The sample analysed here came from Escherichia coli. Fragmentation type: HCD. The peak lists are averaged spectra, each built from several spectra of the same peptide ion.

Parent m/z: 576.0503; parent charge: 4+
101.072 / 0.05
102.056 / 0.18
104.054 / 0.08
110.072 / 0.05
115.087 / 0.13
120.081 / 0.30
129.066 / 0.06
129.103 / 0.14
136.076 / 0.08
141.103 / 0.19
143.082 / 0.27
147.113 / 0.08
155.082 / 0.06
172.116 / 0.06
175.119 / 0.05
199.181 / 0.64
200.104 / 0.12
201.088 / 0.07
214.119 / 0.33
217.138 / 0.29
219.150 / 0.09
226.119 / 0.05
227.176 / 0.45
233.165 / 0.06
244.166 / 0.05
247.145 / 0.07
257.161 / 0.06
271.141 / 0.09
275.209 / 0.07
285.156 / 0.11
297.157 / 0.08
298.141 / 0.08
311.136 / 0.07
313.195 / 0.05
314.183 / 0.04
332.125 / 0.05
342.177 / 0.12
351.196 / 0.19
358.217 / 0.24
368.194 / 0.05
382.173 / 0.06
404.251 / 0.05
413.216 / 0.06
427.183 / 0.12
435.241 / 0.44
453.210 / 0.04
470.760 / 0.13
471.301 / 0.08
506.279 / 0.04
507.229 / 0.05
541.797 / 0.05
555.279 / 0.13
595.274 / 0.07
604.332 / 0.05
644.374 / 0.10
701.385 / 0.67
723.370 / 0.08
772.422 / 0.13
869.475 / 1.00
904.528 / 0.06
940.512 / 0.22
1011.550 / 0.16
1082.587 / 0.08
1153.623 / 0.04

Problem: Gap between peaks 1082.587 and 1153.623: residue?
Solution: Delta = 71.036; match: alanine (A) (residue mass 71.037).

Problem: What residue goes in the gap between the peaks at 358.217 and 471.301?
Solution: The difference is 113.084, which corresponds to leucine or isoleucine (L/I), residue mass 113.084.

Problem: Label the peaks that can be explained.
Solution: y1 +K at 147.113 | y2 +K at 275.209 | y3 +E at 404.251 | y5 +AE at 604.332 | y6 +P at 701.385 | y6^2 at 351.196 | y7 +A at 772.422 | y8 +P at 869.475 | y8^2 at 435.241 | y9 +A at 940.512 | y9^2 at 470.760 | y10 +A at 1011.550 | y10^2 at 506.279 | y11 +A at 1082.587 | y11^2 at 541.797 | y12 +A at 1153.623 | b2 +LI at 227.176 | b3 +M at 358.217 | b4 +I at 471.301 | y1-H2O at 129.103 | a2 at 199.181 | internal GA-CO at 101.072 | internal AA-CO at 115.087 | internal GA at 129.066 | internal AA at 143.082 | internal GAA at 200.104 | internal AE at 201.088 | internal AAA at 214.119 | internal GAAA at 271.141 | internal AAAA at 285.156 | internal PAE at 298.141 | internal PAEE at 427.183 | internal MIFD at 507.229 | internal PAEEK at 555.279 | internal PAPAEE at 595.274 | Imm-E at 102.056 | Imm-M at 104.054 | Imm-F at 120.081

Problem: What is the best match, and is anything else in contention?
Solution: LIMIFDSAEGAAAAAPAPAEEKK (99%)

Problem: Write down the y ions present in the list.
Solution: y1, y2, y3, y5, y6, y7, y8, y9, y10, y11 and y12.